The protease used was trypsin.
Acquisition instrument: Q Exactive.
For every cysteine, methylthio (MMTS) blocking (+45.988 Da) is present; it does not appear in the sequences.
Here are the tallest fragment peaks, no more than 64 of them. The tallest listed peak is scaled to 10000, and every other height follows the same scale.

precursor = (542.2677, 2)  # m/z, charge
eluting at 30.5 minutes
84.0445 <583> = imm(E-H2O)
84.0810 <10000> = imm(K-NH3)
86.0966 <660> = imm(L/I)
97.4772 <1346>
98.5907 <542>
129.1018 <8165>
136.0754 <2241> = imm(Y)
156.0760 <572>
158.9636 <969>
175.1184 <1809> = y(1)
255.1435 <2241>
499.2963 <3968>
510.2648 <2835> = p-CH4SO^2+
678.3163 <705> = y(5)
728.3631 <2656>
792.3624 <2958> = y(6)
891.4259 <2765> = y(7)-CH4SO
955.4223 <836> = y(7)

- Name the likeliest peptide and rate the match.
  KYNNLM[Oxidation]ER - 0.99

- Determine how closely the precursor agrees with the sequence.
  Theoretical m/z = 542.2662, thus error = +2.7 ppm.

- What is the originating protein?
  Vacuolar transporter chaperone complex subunit 2 (VTC2, P43585), residues 71 to 78.